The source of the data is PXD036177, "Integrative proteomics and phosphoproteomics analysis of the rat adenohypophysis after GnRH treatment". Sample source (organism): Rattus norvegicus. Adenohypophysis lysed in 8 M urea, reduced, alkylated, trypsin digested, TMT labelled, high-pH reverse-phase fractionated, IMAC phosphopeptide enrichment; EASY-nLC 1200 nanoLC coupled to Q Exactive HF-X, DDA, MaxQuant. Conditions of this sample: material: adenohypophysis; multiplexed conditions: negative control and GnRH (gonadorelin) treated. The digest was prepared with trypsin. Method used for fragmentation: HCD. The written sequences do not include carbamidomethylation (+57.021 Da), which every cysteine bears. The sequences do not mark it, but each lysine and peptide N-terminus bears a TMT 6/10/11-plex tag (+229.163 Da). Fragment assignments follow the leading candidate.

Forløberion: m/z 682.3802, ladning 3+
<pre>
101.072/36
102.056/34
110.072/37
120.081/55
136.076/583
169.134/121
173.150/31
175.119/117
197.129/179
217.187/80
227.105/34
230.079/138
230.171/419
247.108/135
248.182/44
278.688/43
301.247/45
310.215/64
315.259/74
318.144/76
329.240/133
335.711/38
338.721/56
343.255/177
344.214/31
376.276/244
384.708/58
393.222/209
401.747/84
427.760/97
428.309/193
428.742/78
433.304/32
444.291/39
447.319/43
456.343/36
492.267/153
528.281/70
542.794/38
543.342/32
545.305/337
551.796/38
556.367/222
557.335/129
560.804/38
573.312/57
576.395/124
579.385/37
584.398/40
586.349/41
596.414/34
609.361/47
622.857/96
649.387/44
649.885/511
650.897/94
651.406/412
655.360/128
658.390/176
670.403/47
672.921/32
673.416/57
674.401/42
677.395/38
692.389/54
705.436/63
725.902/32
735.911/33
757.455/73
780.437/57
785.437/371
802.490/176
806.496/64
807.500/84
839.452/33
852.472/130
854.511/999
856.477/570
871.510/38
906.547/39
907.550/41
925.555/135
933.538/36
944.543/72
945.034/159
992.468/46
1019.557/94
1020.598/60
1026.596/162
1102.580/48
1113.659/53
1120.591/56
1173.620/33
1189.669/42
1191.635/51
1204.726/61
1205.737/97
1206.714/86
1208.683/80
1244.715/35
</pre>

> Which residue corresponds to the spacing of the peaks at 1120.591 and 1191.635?
Gap: 71.044 | Match: alanine (A) | Residue mass: 71.037

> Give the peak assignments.
175.12: y1, 545.31: y5, 658.39: y6, 757.46: y7, 854.51: y8, 427.76: y8++, 925.56: y9, 1026.60: y10, 1189.67: y11, 329.24: b1, 428.31: b2, 556.37: b3, 785.44: b5, 856.48: b6, 1120.59: b8, 1191.64: b9, 528.28: y5-NH3, 839.45: b6-NH3, 1102.58: b8-H2O, 1173.62: b9-H2O, 301.25: a1, 169.13: PV-CO internal, 197.13: PV internal, 230.08: ND internal, 310.22: PVL internal, 101.07: imm(Q), 136.08: imm(Y), 230.17: cleaved tag

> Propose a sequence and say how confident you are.
VVQNDAYTAPVLPSSVR (99%)
Likely interfering peptide: LPRPPPPEMPESLK, 3+, precursor 682.73. Ions: 376.28: y1, 576.40: y3, 596.41: b3, 705.44: y4, 802.49: y5, 1113.66: b8